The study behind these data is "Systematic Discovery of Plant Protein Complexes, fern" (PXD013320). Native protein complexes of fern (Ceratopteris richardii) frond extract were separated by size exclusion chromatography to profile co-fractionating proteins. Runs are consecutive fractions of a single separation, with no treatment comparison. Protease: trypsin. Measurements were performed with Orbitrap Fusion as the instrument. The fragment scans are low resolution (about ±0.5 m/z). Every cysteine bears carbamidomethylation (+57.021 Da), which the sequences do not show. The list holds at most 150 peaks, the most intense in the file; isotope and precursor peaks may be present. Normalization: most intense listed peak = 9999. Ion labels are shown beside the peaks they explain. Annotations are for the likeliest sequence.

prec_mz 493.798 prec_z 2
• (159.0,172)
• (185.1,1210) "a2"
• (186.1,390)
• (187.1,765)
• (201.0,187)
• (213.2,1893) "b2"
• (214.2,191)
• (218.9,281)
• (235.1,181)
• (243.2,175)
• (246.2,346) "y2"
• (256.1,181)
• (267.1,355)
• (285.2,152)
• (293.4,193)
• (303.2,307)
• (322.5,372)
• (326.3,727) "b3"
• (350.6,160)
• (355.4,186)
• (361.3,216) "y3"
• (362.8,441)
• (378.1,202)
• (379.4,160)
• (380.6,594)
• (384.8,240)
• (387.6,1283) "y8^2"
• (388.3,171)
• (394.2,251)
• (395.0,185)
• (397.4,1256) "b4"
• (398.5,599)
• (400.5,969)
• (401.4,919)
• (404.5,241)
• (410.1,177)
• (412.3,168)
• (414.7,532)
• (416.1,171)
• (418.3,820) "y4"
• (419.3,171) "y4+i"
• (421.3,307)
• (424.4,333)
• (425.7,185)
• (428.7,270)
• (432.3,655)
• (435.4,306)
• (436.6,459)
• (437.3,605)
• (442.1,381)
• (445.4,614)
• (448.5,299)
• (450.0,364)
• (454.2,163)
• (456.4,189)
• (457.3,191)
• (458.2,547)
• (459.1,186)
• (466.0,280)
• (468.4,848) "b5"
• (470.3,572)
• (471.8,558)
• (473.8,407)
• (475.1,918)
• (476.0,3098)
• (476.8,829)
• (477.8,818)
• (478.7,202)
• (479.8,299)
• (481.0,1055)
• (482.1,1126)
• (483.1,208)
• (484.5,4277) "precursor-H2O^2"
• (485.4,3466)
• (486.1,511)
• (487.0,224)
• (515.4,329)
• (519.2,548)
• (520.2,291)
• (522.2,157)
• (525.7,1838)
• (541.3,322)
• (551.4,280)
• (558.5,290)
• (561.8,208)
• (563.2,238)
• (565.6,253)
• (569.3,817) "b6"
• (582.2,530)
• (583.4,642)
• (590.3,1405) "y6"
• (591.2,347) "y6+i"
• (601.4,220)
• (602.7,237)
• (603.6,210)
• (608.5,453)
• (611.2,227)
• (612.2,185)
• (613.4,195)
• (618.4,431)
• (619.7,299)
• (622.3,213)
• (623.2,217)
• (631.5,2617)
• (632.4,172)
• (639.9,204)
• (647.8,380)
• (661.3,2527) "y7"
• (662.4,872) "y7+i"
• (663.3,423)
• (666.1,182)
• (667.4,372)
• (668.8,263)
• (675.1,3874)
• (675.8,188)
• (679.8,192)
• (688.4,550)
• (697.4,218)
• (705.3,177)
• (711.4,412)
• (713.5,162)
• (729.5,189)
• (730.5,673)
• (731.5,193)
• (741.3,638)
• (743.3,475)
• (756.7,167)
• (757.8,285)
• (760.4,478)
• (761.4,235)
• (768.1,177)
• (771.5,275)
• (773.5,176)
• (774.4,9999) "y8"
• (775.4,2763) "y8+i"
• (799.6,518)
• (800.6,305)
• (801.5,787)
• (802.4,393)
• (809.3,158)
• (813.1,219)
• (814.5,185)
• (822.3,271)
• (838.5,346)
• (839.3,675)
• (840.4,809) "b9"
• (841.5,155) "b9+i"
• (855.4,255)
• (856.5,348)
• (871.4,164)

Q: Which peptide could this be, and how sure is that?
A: VIIAATGDVK
Confidence: very high, 99%

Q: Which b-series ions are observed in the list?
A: b2, b3, b4, b5, b6 and b9.